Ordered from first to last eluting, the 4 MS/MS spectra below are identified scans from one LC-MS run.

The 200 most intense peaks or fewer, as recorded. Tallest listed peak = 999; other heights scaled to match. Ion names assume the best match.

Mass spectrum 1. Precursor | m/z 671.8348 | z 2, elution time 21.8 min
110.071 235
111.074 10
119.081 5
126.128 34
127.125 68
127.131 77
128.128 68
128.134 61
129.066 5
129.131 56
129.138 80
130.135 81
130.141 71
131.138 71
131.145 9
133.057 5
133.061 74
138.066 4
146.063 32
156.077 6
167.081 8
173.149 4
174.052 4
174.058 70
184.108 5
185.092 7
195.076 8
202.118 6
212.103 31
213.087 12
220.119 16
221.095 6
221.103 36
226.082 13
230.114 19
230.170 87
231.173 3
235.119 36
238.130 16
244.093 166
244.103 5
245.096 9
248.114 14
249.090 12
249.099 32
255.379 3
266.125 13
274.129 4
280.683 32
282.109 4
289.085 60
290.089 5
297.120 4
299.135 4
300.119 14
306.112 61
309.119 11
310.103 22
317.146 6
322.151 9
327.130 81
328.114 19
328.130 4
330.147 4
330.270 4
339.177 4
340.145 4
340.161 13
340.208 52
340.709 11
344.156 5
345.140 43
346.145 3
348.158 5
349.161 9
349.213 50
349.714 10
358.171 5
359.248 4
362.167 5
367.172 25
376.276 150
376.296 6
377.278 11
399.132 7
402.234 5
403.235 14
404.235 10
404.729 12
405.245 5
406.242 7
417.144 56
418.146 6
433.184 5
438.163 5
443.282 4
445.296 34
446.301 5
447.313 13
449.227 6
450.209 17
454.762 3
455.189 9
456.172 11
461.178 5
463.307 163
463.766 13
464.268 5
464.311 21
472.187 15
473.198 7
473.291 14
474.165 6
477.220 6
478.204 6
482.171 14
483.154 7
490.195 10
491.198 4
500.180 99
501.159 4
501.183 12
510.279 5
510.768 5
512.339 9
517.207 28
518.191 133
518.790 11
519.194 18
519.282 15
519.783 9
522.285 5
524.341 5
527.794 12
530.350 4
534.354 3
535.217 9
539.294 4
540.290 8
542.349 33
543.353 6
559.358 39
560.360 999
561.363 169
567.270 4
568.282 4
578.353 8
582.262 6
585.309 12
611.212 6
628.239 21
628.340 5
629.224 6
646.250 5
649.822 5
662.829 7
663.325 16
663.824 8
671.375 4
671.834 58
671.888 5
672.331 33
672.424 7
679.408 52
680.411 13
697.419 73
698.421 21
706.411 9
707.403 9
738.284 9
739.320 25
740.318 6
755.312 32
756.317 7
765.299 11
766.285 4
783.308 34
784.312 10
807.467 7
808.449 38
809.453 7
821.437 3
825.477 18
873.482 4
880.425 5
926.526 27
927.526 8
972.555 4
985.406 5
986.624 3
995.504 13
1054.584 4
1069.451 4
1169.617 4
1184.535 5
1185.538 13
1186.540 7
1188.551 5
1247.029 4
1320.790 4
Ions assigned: {"376.276": "y1", "463.307": "y2", "560.360": "y3", "697.419": "y4", "349.213": "y4(2+)", "825.477": "y5", "926.526": "y6", "463.766": "y6(2+)", "1054.584": "y7", "527.794": "y7(2+)", "1169.617": "y8", "585.309": "y8(2+)", "174.058": "b1", "289.085": "b2", "417.144": "b3", "518.191": "b4", "646.250": "b5", "783.308": "b6", "359.248": "y1-NH3", "445.296": "y2-H2O", "542.349": "y3-H2O", "679.408": "y4-H2O", "340.208": "y4-H2O(2+)", "807.467": "y5-H2O", "808.449": "y5-NH3", "404.729": "y5-NH3(2+)", "454.762": "y6-H2O(2+)", "518.790": "y7-H2O(2+)", "519.282": "y7-NH3(2+)", "399.132": "b3-H2O", "500.180": "b4-H2O", "628.239": "b5-H2O", "629.224": "b5-NH3", "765.299": "b6-H2O", "766.285": "b6-NH3", "146.063": "a1", "490.195": "a4", "755.312": "a6", "662.829": "precursor-H2O(2+)", "663.325": "precursor-NH3(2+)", "671.834": "precursor(2+)", "167.081": "PS-H2O internal", "185.092": "PS internal", "202.118": "QT-CO internal", "212.103": "QT-H2O internal", "230.114": "QT internal", "235.119": "HP internal", "238.130": "QH-CO internal", "244.093": "DQ internal", "266.125": "QH internal", "322.151": "HPS internal", "327.130": "DQT-H2O internal", "340.161": "QTQ-H2O internal", "345.140": "DQT internal", "349.161": "TQH-H2O internal", "358.171": "QTQ internal", "367.172": "TQH internal", "450.209": "QHPS internal", "473.198": "DQTQ internal", "110.071": "immonium H", "230.170": "tag ion", "126.128": "reporter", "127.125": "reporter", "127.131": "reporter", "128.128": "reporter", "128.134": "reporter", "129.131": "reporter", "129.138": "reporter", "130.135": "reporter", "130.141": "reporter", "131.138": "reporter", "131.145": "reporter", "111.074": "immonium H+i", "231.173": "tag ion+i", "245.096": "DQ internal+i", "290.089": "b2+i", "328.130": "DQT-H2O internal+i", "340.709": "y4-H2O(2+)+i", "346.145": "DQT internal+i", "349.714": "y4(2+)+i", "377.278": "y1+i", "418.146": "b3+i", "446.301": "y2-H2O+i", "464.268": "y6(2+)+i", "464.311": "y2+i", "491.198": "a4+i", "501.183": "b4-H2O+i", "519.194": "b4+i", "519.783": "y7-NH3(2+)+i", "543.353": "y3-H2O+i", "561.363": "y3+i", "663.824": "precursor-NH3(2+)+i", "672.331": "precursor(2+)+i", "680.411": "y4-H2O+i", "698.421": "y4+i", "756.317": "a6+i", "784.312": "b6+i", "809.453": "y5-NH3+i", "927.526": "y6+i"}
Best hit: (+42.01)-MDQTQHPSK(+229.16)
Confidence: near certain
Runners-up: -
Formula: C53[13C]4H92N15[15N]O19S; Monoisotopic mass: 1341.6550 Da; Protein: Solute carrier organic anion transporter family member 1B2 (Slco1b2, Q9JJL3); Species: Mus musculus; Order not shown by the fragments: none

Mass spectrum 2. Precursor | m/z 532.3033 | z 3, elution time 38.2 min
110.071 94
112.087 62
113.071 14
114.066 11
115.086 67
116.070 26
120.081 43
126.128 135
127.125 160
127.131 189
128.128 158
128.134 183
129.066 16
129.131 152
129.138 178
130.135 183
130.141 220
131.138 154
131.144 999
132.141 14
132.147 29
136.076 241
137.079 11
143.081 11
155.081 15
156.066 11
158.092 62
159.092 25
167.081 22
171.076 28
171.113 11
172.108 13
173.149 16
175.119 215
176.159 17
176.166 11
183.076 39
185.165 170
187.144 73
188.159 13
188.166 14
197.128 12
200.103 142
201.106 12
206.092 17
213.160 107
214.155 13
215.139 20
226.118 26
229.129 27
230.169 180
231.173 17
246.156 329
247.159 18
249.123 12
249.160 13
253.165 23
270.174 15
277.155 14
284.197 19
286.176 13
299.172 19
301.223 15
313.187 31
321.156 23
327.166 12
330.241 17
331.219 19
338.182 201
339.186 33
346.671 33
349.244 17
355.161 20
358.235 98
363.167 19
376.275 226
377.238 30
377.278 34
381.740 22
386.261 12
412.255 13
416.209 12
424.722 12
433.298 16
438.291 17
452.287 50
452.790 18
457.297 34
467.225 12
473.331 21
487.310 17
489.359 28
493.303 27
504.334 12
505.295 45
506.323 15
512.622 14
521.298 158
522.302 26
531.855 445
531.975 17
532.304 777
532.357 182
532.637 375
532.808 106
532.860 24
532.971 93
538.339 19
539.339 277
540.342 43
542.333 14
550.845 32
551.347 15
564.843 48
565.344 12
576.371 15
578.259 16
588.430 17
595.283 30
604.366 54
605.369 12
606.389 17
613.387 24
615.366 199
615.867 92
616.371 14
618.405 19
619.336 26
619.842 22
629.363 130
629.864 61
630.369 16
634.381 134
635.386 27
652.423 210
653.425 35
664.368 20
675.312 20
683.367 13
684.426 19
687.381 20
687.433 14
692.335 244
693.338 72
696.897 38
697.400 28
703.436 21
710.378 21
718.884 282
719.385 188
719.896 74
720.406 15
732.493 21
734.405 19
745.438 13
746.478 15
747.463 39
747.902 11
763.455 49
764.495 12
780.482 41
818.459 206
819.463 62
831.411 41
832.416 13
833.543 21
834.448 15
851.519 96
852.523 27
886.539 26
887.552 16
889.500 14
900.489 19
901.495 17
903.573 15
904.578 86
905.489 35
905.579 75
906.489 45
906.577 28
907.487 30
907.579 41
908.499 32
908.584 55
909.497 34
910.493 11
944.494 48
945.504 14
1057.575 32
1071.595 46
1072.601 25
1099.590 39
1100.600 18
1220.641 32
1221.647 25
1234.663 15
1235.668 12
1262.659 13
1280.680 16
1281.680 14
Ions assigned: {"175.119": "y1", "338.182": "y2", "467.225": "y3", "595.283": "y4", "692.335": "y5", "346.671": "y5(2+)", "424.722": "y6(2+)", "619.336": "y9(2+)", "358.235": "b1", "521.298": "b2", "634.381": "b3", "747.463": "b4", "903.573": "b5", "452.287": "b5(2+)", "564.843": "b7(2+)", "629.363": "b8(2+)", "158.092": "y1-NH3", "321.156": "y2-NH3", "578.259": "y4-NH3", "675.312": "y5-NH3", "831.411": "y6-NH3", "416.209": "y6-NH3(2+)", "944.494": "y7-NH3", "1057.575": "y8-NH3", "1220.641": "y9-NH3", "886.539": "b5-NH3", "330.241": "a1", "493.303": "a2", "606.389": "a3", "532.304": "precursor(3+)", "355.161": "PQE internal", "112.087": "immonium R-NH3", "136.076": "immonium Y", "230.169": "tag ion", "126.128": "reporter", "127.125": "reporter", "127.131": "reporter", "128.128": "reporter", "128.134": "reporter", "129.131": "reporter", "129.138": "reporter", "130.135": "reporter", "130.141": "reporter", "131.138": "reporter", "131.144": "reporter", "132.141": "reporter+i", "132.147": "reporter+i", "137.079": "immonium Y+i", "231.173": "tag ion+i", "339.186": "y2+i", "452.790": "b5(2+)+i", "522.302": "b2+i", "532.637": "precursor(3+)+i", "532.971": "precursor(3+)+2i", "565.344": "b7(2+)+i", "619.842": "y9(2+)+i", "629.864": "b8(2+)+i", "630.369": "b8(2+)+2i", "635.386": "b3+i", "693.338": "y5+i", "832.416": "y6-NH3+i", "945.504": "y7-NH3+i", "1221.647": "y9-NH3+i"}
Best hit: (+229.16)-QYLLRPQEYR
Confidence: near certain
Runners-up: -
Formula: C70[13C]4H116N19[15N]O19; Monoisotopic mass: 1593.8830 Da; Protein: Gamma-crystallin C (Crygc, Q61597); Species: Mus musculus; Order not shown by the fragments: none

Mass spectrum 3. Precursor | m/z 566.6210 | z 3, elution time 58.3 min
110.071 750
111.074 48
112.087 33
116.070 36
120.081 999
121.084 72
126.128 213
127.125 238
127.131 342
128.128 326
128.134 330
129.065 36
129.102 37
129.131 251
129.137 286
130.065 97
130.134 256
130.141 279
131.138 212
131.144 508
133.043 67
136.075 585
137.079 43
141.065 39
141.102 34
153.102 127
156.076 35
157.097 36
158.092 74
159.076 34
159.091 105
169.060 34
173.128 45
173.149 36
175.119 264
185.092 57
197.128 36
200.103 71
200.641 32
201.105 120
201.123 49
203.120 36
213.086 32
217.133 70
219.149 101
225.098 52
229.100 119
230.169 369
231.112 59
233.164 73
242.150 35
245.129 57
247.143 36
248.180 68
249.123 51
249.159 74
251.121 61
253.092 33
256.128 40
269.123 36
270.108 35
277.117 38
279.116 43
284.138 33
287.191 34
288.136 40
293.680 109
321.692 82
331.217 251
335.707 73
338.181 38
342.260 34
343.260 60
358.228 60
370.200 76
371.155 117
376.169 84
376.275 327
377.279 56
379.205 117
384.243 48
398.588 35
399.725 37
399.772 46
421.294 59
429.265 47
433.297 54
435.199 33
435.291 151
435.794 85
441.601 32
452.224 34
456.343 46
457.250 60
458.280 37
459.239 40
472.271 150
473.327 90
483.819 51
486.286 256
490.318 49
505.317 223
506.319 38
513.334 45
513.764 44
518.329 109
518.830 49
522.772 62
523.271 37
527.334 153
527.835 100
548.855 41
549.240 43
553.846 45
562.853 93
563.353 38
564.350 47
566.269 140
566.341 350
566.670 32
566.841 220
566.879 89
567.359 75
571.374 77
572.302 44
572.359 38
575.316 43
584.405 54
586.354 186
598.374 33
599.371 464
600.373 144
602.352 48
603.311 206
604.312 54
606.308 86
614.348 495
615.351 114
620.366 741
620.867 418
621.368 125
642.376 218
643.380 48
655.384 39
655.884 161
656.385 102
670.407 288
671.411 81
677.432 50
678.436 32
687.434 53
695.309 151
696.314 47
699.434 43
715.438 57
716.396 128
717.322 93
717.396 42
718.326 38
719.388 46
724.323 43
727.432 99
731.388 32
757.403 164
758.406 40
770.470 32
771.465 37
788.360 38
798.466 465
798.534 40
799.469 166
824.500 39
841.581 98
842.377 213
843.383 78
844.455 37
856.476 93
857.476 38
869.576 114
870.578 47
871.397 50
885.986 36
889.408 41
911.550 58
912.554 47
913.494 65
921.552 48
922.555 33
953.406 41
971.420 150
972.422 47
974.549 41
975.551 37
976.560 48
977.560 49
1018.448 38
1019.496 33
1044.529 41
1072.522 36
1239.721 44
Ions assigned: {"175.119": "y1", "338.181": "y2", "452.224": "y3", "695.309": "y5", "842.377": "y6", "971.420": "y7", "331.217": "b1", "614.348": "b3", "727.432": "b4", "856.476": "b5", "158.092": "y1-NH3", "435.199": "y3-NH3", "549.240": "y4-NH3", "953.406": "y7-H2O", "586.354": "a3", "699.434": "a4", "112.087": "immonium R-NH3", "120.081": "immonium F", "136.075": "immonium Y", "159.091": "immonium W", "230.169": "tag ion", "126.128": "reporter", "127.125": "reporter", "127.131": "reporter", "128.128": "reporter", "128.134": "reporter", "129.131": "reporter", "129.137": "reporter", "130.134": "reporter", "130.141": "reporter", "131.138": "reporter", "131.144": "reporter", "121.084": "immonium F+i", "137.079": "immonium Y+i", "615.351": "b3+i", "696.314": "y5+i", "843.383": "y6+i", "857.476": "b5+i", "972.422": "y7+i"}
Best hit: (+229.16)-TPWIEFENNYR
Confidence: near certain
Runners-up: -
Formula: C76[13C]4H113N18[15N]O22; Monoisotopic mass: 1696.8412 Da; Protein: Sulfotransferase 2A8 (Sult2a8, Q8BGL3); Species: Mus musculus; Order not shown by the fragments: P2-W3, E7-N8

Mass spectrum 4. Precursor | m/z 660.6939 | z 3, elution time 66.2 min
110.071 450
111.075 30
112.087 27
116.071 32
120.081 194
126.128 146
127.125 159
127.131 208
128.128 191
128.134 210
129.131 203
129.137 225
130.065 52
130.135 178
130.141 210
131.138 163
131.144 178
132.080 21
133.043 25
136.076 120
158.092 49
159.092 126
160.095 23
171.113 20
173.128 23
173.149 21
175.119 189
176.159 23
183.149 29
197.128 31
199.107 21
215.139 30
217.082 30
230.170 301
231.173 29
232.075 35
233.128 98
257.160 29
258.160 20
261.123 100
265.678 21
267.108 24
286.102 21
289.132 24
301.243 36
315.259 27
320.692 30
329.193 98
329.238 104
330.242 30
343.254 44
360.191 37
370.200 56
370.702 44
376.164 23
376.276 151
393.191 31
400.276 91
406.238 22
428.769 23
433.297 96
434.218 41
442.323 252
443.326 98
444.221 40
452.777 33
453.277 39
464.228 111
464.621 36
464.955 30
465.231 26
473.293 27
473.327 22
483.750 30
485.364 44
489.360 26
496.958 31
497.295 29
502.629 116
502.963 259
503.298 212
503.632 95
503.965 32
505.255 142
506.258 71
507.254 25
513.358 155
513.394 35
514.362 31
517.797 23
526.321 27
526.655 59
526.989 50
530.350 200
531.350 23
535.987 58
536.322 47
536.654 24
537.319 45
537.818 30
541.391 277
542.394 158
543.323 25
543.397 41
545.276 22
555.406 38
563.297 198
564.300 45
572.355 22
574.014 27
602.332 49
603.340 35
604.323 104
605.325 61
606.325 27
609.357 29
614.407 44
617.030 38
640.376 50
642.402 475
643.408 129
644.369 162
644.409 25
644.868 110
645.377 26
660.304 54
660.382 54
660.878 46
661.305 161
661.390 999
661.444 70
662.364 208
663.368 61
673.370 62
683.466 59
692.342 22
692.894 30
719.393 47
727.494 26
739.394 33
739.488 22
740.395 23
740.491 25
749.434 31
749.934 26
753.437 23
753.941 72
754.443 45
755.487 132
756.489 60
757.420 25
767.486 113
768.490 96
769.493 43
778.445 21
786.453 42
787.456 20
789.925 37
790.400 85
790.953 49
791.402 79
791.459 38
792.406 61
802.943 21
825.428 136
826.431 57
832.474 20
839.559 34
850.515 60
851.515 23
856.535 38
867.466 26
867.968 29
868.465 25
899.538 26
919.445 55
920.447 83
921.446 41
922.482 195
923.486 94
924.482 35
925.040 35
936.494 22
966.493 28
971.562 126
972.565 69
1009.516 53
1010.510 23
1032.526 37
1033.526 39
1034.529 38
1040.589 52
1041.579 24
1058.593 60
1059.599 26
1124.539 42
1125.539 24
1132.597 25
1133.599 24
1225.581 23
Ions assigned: {"175.119": "y1", "393.191": "y3", "464.228": "y4", "563.297": "y5", "662.364": "y6", "825.428": "y7", "922.482": "y8", "1009.516": "y9", "1124.539": "y10", "1225.581": "y11", "343.254": "b1", "400.276": "b2", "513.358": "b3", "642.402": "b4", "755.487": "b5", "856.535": "b6", "971.562": "b7", "1058.593": "b8", "158.092": "y1-NH3", "289.132": "y2-NH3", "376.164": "y3-NH3", "1040.589": "b8-H2O", "315.259": "a1", "485.364": "a3", "614.407": "a4", "727.494": "a5", "360.191": "PYV internal", "112.087": "immonium R-NH3", "136.076": "immonium Y", "230.170": "tag ion", "126.128": "reporter", "127.125": "reporter", "127.131": "reporter", "128.128": "reporter", "128.134": "reporter", "129.131": "reporter", "129.137": "reporter", "130.135": "reporter", "130.141": "reporter", "131.138": "reporter", "131.144": "reporter", "231.173": "tag ion+i", "465.231": "y4+i", "514.362": "b3+i", "564.300": "y5+i", "643.408": "b4+i", "644.409": "b4+2i", "663.368": "y6+i", "756.489": "b5+i", "826.431": "y7+i", "923.486": "y8+i", "924.482": "y8+2i", "972.565": "b7+i", "1010.510": "y9+i", "1059.599": "b8+i", "1125.539": "y10+i"}
Best hit: (+229.16)-IGIELTDSPYVVASMR
Confidence: near certain
Runners-up: -
Formula: C85[13C]4H147N20[15N]O27S; Monoisotopic mass: 1979.0601 Da; Protein: Phosphoenolpyruvate carboxykinase, cytosolic [GTP] (Pck1, Q9Z2V4); Species: Mus musculus; Order not shown by the fragments: S14-M15
Apparently also in the isolation window: (+229.16)-VLVPEHEK(+229.16)DVLEWVAC(+57.02)VR (4+), giving y3 434.218, b2 442.323, y4 505.255, b3 541.391, y5 604.323, b5 767.486, y6 790.400, y7 919.445, y8 1032.526

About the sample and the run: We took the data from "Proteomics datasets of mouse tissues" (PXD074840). The sample is from Mus musculus. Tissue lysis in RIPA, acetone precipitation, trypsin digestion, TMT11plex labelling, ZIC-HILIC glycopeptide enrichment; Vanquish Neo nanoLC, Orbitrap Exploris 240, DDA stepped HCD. Experimental condition: strain: C57BL/6N; sex: male and female mixed in TMT set. Protein digestion was performed with trypsin. Peptides were fragmented with HCD and the spectra were recorded on Orbitrap Exploris 240.